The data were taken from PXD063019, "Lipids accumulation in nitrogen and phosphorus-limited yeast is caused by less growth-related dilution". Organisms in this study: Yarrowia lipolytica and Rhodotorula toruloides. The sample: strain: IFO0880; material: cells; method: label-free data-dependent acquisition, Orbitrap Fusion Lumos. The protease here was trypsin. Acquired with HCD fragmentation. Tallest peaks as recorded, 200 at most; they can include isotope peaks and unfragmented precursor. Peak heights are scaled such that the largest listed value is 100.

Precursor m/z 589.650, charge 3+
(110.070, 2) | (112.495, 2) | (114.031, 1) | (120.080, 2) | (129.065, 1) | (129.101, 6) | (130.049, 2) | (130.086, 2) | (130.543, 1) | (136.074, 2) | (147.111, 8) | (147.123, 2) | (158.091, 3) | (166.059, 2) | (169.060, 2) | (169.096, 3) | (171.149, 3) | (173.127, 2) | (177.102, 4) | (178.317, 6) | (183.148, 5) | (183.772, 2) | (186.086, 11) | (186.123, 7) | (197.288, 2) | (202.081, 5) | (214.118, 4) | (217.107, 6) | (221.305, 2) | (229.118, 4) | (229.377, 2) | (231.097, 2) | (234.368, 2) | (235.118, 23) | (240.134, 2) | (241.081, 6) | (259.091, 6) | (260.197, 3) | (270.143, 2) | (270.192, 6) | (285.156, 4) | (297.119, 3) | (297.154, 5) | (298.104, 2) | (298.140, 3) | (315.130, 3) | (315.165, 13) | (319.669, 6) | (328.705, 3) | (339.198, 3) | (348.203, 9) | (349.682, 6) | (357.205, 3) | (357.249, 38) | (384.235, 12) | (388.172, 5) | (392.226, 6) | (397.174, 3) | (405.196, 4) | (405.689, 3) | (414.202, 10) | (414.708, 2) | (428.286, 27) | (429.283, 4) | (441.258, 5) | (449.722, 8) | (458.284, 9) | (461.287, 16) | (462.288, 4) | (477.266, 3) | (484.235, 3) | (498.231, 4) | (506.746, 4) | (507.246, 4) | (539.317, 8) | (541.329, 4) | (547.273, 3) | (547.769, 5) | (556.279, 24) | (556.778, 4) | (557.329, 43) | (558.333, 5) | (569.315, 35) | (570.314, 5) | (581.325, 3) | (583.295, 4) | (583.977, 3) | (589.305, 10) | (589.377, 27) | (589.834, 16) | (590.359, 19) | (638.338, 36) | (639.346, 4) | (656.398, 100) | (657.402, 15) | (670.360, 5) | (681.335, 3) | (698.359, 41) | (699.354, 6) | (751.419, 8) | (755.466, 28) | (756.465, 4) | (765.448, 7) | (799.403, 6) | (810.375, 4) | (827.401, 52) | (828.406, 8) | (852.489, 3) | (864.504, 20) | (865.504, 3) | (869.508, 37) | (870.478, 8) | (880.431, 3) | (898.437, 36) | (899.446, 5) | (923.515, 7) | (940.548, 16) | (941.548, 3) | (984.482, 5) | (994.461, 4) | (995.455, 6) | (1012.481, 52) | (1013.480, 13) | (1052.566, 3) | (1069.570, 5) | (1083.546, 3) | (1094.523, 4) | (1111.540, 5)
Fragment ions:
* 129.101 = y(1)-H2O
* 130.086 = y(1)-NH3
* 147.111 = y(1)
* 158.091 = int GQ-CO
* 169.096 = int AP
* 186.086 = int GQ
* 186.123 = int NV-CO
* 214.118 = int NV
* 229.118 = int VE
* 231.097 = int EE-CO
* 241.081 = int EE-H2O
* 259.091 = int EE
* 260.197 = y(2)
* 270.192 = b(2)
* 285.156 = int LNG
* 297.119 = int GQE-H2O
* 298.140 = int EAP
* 315.130 = int GQE
* 328.705 = y(6) 2+
* 349.682 = b(6) 2+
* 357.249 = y(3)
* 384.235 = b(3)
* 405.196 = b(7)-H2O 2+
* 405.689 = b(7)-NH3 2+
* 414.202 = b(7) 2+
* 428.286 = y(4)
* 441.258 = b(4)
* 449.722 = b(8) 2+
* 498.231 = b(9)-NH3 2+
* 506.746 = b(9) 2+
* 507.246 = b(9) 2+ isotope
* 539.317 = y(5)-H2O
* 547.273 = b(10)-H2O 2+
* 547.769 = b(10)-NH3 2+
* 556.279 = b(10) 2+
* 556.778 = b(10) 2+ isotope
* 557.329 = y(5)
* 558.333 = y(5) isotope
* 569.315 = b(5)
* 570.314 = b(5) isotope
* 583.977 = p-NH3 3+
* 656.398 = y(6)
* 657.402 = y(6) isotope
* 670.360 = a(6)
* 681.335 = b(6)-NH3
* 698.359 = b(6)
* 755.466 = y(7)
* 756.465 = y(7) isotope
* 799.403 = a(7)
* 810.375 = b(7)-NH3
* 827.401 = b(7)
* 828.406 = b(7) isotope
* 852.489 = y(8)-NH3
* 869.508 = y(8)
* 880.431 = b(8)-H2O
* 898.437 = b(8)
* 899.446 = b(8) isotope
* 923.515 = y(9)-NH3
* 940.548 = y(9)
* 941.548 = y(9) isotope
* 984.482 = a(9)
* 994.461 = b(9)-H2O
* 995.455 = b(9)-NH3
* 1012.481 = b(9)
* 1013.480 = b(9) isotope
* 1052.566 = y(10)-NH3
* 1094.523 = b(10)-NH3
* 1111.540 = b(10)
Leading candidate: RLNGQEEANVVEAPIK
Est. probability: 99%
PTMs: none; Formula: C75H127N23O26; Explained intensity: 69%; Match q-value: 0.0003; Precursor neutral mass: 1765.928 Da; Order not fixed by the main ion series: R1-L2